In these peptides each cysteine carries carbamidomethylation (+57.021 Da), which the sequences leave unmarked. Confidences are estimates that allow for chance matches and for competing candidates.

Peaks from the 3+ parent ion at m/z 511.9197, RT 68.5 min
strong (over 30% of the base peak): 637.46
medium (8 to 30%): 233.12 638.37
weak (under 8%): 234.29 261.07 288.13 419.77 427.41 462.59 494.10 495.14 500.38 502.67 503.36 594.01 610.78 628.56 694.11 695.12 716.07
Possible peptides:
1) FISEQDHQNFLR (good)
PTMs: none | Bond coverage: 3 of 11 | Protein: Heat shock protein 105 kDa (HSPH1, A0A8C0PBA6) | Location: 657-668 | Neutral mass: 1532.737 Da
What each peak is: y9++ = 594.01, y10++ = 637.46, y11++ = 694.11, b2 = 261.07, a2 = 233.12

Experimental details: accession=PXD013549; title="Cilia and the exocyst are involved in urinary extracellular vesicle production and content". The material is from Canis lupus familiaris. The sample: strain: MDCK; material: extracellular vesicles from conditioned medium; medium: MEM with 5% exosome-depleted FBS; extract: ultracentrifugation pellet, tryptic digest. Proteins were cut into peptides with trypsin. For these measurements the instrument was LTQ Orbitrap Elite. Fragment m/z values are accurate only to about 0.5.